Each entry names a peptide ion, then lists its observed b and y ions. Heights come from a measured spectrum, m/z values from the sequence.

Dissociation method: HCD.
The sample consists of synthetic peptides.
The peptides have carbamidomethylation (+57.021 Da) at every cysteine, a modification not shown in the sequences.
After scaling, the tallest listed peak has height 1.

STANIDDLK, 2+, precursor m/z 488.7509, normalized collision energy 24
147.113 = 0.08 (y1)
189.087 = 0.38 (b2)
260.124 = 0.02 (b3)
260.197 = 0.17 (y2)
374.167 = 0.05 (b4)
375.224 = 0.04 (y3)
394.711 = 0.05 (y7++)
445.235 = 0.08 (y8++)
487.251 = 0.04 (b5)
490.251 = 0.21 (y4)
603.335 = 0.16 (y5)
717.378 = 0.41 (y6)
788.415 = 1.00 (y7)
830.389 = 0.01 (b8)
889.463 = 0.03 (y8)

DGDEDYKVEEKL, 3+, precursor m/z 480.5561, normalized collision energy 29
132.102 = 0.40 (y1)
173.056 = 0.62 (b2)
260.197 = 0.29 (y2)
288.083 = 0.35 (b3)
309.179 = 0.05 (y5++)
373.226 = 0.25 (y6++)
389.239 = 0.36 (y3)
417.125 = 0.15 (b4)
454.758 = 0.99 (y7++)
512.271 = 0.50 (y8++)
518.282 = 0.45 (y4)
532.152 = 0.20 (b5)
576.793 = 0.58 (y9++)
617.350 = 0.41 (y5)
634.306 = 0.59 (y10++)
662.817 = 1.00 (y11++)
695.216 = 0.05 (b6)
745.445 = 0.10 (y6)
823.310 = 0.02 (b7)
908.509 = 0.05 (y7)
1023.536 = 0.03 (y8)
1051.422 = 0.02 (b9)

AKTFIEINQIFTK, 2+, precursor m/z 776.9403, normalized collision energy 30
147.113 = 0.23 (y1)
200.139 = 0.99 (b2)
248.160 = 0.33 (y2)
301.187 = 0.36 (b3)
395.229 = 0.42 (y3)
448.255 = 0.15 (b4)
508.313 = 0.18 (y4)
561.340 = 0.21 (b5)
636.372 = 0.07 (y5)
690.382 = 0.16 (b6)
741.422 = 0.22 (y12++)
750.414 = 0.44 (y6)
803.466 = 0.15 (b7)
863.499 = 0.52 (y7)
992.541 = 1.00 (y8)
1045.568 = 0.05 (b9)
1105.625 = 0.78 (y9)
1158.652 = 0.08 (b10)
1252.694 = 0.59 (y10)
1305.720 = 0.04 (b11)
1353.741 = 0.90 (y11)